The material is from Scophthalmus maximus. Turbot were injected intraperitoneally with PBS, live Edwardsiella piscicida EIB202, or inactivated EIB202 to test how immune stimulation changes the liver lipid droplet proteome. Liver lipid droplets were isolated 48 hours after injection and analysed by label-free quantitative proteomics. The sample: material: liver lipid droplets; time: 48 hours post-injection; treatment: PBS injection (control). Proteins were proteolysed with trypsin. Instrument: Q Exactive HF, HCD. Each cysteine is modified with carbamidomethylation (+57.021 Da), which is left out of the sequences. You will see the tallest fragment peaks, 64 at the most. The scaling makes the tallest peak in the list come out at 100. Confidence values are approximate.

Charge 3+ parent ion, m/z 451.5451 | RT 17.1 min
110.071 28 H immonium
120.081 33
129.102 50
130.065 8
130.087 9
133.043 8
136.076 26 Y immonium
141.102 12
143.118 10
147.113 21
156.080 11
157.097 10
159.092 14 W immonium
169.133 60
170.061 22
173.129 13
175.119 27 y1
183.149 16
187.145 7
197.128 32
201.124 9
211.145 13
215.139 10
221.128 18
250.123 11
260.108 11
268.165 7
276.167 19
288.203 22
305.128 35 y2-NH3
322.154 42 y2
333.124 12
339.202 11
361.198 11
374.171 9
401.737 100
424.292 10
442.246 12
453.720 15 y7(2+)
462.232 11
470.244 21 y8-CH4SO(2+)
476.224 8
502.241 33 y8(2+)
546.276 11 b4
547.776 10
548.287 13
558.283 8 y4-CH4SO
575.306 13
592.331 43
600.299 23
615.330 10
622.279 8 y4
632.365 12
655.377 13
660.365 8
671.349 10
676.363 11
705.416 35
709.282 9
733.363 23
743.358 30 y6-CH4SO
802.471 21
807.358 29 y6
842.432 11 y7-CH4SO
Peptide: WYPVGQYHM[Oxidation]R (prob. 99%)
Formula: C63H85N17O15S
Precursor mass error: +0.2 ppm
Share of listed intensity explained: 28%
Bonds covered: 6 of 9
Observed mass: 1351.613 Da
Stretches of unproven order: W1-Y2, G5-Q6, Y7-H8